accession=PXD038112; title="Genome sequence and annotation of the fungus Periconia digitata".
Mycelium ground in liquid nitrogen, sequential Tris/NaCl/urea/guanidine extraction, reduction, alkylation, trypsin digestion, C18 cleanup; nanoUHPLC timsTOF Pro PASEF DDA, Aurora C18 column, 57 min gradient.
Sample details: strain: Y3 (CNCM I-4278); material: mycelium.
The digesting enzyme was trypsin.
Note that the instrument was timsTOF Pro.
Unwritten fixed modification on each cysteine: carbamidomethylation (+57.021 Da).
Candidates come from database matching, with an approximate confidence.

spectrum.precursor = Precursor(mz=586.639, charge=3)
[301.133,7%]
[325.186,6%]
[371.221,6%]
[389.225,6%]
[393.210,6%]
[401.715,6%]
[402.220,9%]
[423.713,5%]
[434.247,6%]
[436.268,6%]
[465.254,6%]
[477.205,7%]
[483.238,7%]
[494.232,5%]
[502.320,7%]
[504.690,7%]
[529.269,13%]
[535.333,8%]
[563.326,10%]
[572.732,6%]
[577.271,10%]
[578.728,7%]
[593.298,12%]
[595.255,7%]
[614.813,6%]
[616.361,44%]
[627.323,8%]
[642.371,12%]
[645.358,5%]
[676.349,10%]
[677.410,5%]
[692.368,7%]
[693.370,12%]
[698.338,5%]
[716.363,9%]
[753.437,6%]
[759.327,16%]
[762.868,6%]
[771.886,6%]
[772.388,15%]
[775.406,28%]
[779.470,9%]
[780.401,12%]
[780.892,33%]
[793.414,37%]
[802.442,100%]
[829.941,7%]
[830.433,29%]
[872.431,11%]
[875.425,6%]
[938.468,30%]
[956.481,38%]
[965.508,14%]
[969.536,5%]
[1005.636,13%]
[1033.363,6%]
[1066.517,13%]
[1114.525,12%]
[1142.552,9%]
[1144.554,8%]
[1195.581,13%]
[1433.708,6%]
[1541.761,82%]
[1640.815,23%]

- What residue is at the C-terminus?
  Lysine, symbol K.

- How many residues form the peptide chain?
  14 residues long.

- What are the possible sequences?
  * VVQHVETYWNILEK: secure

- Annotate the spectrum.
  * 371.22 = y3-H2O
* 393.21 = y6-NH3(2+)
* 494.23 = int(QHVE)
* 502.32 = y4
* 535.33 = a5
* 563.33 = b5
* 577.27 = int(YWNI)
* 616.36 = y5
* 692.37 = b6
* 716.36 = y11(2+)
* 771.89 = y12-NH3(2+)
* 775.41 = b7-H2O
* 780.40 = y12(2+)
* 793.41 = b7
* 802.44 = y6
* 938.47 = b8-H2O
* 956.48 = b8
* 965.51 = y7
* 1142.55 = b9
* 1195.58 = y9
* 1541.76 = y12-H2O
* 1640.82 = y13-H2O

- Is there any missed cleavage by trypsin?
  No, none.